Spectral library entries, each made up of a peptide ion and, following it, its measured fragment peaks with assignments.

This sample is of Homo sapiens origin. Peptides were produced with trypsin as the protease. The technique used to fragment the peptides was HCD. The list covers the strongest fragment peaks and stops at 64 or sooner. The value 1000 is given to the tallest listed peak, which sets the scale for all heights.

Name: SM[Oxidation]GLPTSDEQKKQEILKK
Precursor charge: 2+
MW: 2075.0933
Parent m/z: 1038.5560
peak       MZ         rel_int    annotation
1          129.102    176        y1-H2O
2          147.113    68         y1
3          154.050    65
4          171.077    70         b2-CH4SO
5          171.113    42         internal-GL
6          200.038    38
7          228.098    211        b3-CH4SO
8          235.075    353        b2
9          242.186    121        internal-LK
10         257.197    56         y2-H2O
11         274.086    83         b3-H2O
12         275.207    185        y2
13         292.096    1000       b3
14         313.187    120
15         377.185    458        a4
16         388.291    119        y3
17         401.167    142        internal-PTSD
18         405.180    188        b4
19         501.377    50         y4
20         530.211    38         internal-PTSDE
21         612.373    39
22         642.826    38
23         658.273    35         internal-PTSDEQ
24         685.367    44
25         699.367    102
26         737.422    60         y12++
27         740.470    74         y6-H2O
28         758.484    47         y6
29         763.418    68
30         772.425    50
31         786.367    63
32         787.948    42         y13++
33         827.468    41         y14-H2O++
34         827.967    67         y14-NH3++
35         836.466    495        y14++
36         884.490    39         y15-NH3++
37         886.575    134        y7
38         893.519    36
39         914.463    60
40         922.028    84
41         933.503    52
42         1006.556   244        prec-CH4SO++
43         1014.676   44         y8
44         1029.556   40         prec-H2O++
45         1042.527   56
46         1125.707   47         y9-NH3
47         1171.565   44
48         1271.780   49         y10
49         1284.641   105
50         1386.798   45         y11
51         1387.798   46         y11 isotope
52         1391.263   43
53         1397.730   158
54         1398.750   63
55         1473.822   87         y12
56         1474.844   63
57         1525.822   103
58         1574.889   41         y13
59         1575.895   44         y13 isotope
60         1653.938   67         y14-H2O
61         1654.943   84         y14-H2O isotope
62         1655.923   39
63         1671.925   464        y14
64         1964.474   41
P(correct): 0.99

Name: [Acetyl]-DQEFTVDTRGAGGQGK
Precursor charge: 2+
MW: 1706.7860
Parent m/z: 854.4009
peak       MZ         rel_int    annotation
1          129.103    105        y1-H2O
2          130.050    110        a1
3          130.087    70         y1-NH3
4          132.995    42
5          147.113    92         y1
6          157.061    110
7          175.071    369
8          186.124    57         y2-H2O
9          204.134    390        y2
10         208.071    55
11         227.067    61
12         241.083    99
13         244.094    76
14         249.124    63         internal-FT
15         258.108    223        a2
16         268.093    427        b2-H2O
17         286.103    1000       b2
18         315.168    50         y3-NH3
19         332.195    45         y3
20         373.140    59
21         387.151    138        a3
22         389.221    66         y4
23         397.134    213        b3-H2O
24         398.116    145        b3-NH3
25         415.145    979        b3
26         446.236    153        y5
27         463.221    54         internal-FTVD
28         481.175    46
29         534.224    49
30         545.207    60
31         562.225    118
32         574.305    114        y7
33         645.247    153        b5-H2O
34         647.331    165        y13++
35         663.274    104
36         712.376    58
37         767.388    88
38         767.889    98
39         775.912    102
40         776.395    51
41         814.445    65
42         831.444    575        y9
43         845.394    233        prec-H2O++
44         929.476    65
45         946.468    596        y10
46         988.522    57
47         1018.524   47
48         1045.578   463
49         1129.607   119
50         1146.583   817        y12
51         1148.638   79
52         1188.656   66
53         1262.620   81
54         1276.678   88
55         1293.416   61
56         1293.713   553
57         1295.677   136
58         1376.664   65
59         1377.681   69
60         1405.725   65
61         1422.702   253        y14
62         1423.765   281
63         1504.745   137
64         1562.752   60
P(correct): 0.99

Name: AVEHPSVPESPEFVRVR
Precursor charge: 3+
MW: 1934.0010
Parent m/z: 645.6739
peak       MZ         rel_int    annotation
1          110.071    159        H immonium
2          120.081    70         F immonium
3          129.102    34
4          136.076    21
5          143.118    62         a2
6          164.082    26
7          167.081    29         internal-PS-H2O
8          171.113    50         b2
9          175.119    37         y1
10         185.092    31         internal-PS
11         221.102    58
12         227.102    34         internal-PE
13         235.119    35         internal-HP
14         239.113    23         internal-EH-CO
15         244.165    46
16         249.098    68         internal-EH-H2O
17         251.100    22
18         266.149    35
19         267.108    133        internal-EH
20         284.008    21
21         315.039    35
22         394.171    27
23         409.218    131        a4
24         437.213    181        b4
25         471.987    27
26         495.279    121        y8++
27         496.993    54
28         500.271    29
29         528.278    25
30         539.954    75
31         545.958    94         y14+++
32         546.293    111        y14+++ isotope
33         567.313    93
34         583.305    30
35         588.972    27         y15+++
36         608.326    220        y10++
37         640.002    21         prec-NH3+++
38         650.325    38
39         657.862    46         y11++
40         692.377    26         y12-H2O++
41         701.376    80         y12++
42         701.879    83         y12++ isotope
43         702.365    48
44         705.346    27
45         705.841    45
46         720.366    74         b7
47         740.897    35         y13-H2O++
48         741.393    41         y13-NH3++
49         749.902    921        y13++
50         750.404    1000       y13++ isotope
51         787.893    21
52         788.376    23
53         818.434    46         y14++
54         818.933    59         y14++ isotope
55         874.415    39
56         875.407    27
57         882.953    37         y15++
58         883.452    52         y15++ isotope
59         885.498    23         y7-NH3
60         946.461    35         b9
61         1005.442   24
62         1035.462   22
63         1198.621   34         y10-NH3
64         1215.648   46         y10
P(correct): 0.99